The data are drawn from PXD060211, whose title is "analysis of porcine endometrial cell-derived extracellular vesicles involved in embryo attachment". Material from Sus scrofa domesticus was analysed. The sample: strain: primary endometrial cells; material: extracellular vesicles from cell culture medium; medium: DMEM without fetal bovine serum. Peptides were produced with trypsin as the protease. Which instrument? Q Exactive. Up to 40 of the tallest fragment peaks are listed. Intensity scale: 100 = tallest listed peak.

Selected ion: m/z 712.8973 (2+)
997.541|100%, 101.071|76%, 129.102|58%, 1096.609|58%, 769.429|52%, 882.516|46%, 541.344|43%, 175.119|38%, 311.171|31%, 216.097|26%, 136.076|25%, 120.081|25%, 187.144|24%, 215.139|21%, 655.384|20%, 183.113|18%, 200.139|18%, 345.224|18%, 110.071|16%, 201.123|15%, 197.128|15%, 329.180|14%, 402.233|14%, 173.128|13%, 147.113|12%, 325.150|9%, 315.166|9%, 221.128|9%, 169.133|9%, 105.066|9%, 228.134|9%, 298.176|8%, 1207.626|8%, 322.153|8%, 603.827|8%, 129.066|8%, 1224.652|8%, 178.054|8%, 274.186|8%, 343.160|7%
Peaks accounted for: 175.119 y1 +R, 274.186 y2 +V, 345.224 y3 +A, 541.344 y5 +PV, 655.384 y6 +N, 769.429 y7 +N, 882.516 y8 +L, 997.541 y9 +D, 1096.609 y10 +V, 201.123 b2 +LS, 329.180 b3 +Q, 603.827 y11-H2O 2+, 183.113 b2-H2O, 311.171 b3-H2O, 173.128 a2, 169.133 int PV-CO, 197.128 int PV, 200.139 int QV-CO, 216.097 int SQ, 228.134 int QV, 315.166 int SQV, 343.160 int QVD, 101.071 Imm-Q
Match: LSQVDLNNPVAVR (confident, 99%)
Mods: none
Formula: C61H105N19O20
Theoretical neutral mass: 1423.7783 Da
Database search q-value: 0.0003
Neutral mass: 1423.780 Da
Order not shown by the fragments: L1-S2, P9-V10